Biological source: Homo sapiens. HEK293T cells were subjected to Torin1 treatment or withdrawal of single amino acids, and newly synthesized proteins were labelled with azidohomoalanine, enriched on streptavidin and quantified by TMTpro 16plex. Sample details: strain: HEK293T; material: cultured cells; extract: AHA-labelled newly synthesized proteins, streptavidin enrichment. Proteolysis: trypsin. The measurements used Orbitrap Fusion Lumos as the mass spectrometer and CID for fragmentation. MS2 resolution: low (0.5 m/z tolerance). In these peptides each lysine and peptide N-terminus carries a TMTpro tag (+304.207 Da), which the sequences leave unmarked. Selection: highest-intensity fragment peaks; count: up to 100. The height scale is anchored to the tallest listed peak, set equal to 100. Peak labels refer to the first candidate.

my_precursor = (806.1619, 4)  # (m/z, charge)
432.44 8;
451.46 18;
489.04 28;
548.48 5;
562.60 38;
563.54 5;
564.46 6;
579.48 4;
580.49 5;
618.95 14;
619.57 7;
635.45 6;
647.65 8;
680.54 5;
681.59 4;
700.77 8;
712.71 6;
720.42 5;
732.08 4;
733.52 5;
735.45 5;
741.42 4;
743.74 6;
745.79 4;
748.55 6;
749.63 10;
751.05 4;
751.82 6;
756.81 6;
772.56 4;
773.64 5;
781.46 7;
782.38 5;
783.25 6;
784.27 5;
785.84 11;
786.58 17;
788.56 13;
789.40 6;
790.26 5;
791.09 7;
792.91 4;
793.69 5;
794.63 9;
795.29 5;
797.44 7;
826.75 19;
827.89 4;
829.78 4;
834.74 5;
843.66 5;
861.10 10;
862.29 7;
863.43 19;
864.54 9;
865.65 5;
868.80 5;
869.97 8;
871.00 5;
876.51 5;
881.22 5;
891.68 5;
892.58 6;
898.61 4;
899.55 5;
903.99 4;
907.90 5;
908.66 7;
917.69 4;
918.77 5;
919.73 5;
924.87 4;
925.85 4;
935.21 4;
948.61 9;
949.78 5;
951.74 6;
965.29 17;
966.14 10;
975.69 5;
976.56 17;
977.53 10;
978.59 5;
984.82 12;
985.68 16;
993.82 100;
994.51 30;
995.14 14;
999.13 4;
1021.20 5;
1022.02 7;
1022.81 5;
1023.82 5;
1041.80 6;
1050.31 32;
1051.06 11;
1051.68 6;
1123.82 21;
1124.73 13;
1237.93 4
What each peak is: 892.58 y8, 826.75 y15^2, 965.29 y17^2 +NY, 993.82 y18^2 +G, 1050.31 y19^2 +L, 749.63 y20^3 +F, 635.45 b3 +QDS, 748.55 b4 +I, 863.43 b5 +D, 432.44 b5^2, 976.56 b6 +L, 489.04 b6^2, 562.60 b7^2 +F, 948.61 a6, 1123.82 y20^2 or b7, 864.54 b5 isotope, 977.53 b6 isotope
Possible identities:
#1 QDSIDLFLGNYSVDELESHSPLSVPR (confident)
Modifications: only the fixed ones
Elemental formula: C136[13C]7H222N34[15N]2O48
Calculated mass: 3220.6213 Da
Precursor error: -0.9 ppm
Intensity explained: 39%
Backbone bonds with an ion: 9 of 25
From protein: Phosphatidylinositol-3-phosphatase SAC1 (SACM1L, Q9NTJ5)
Observed mass: 3220.618 Da
Order not shown by the fragments: Q1-S3, N10-Y11, S12-S18, H19-R26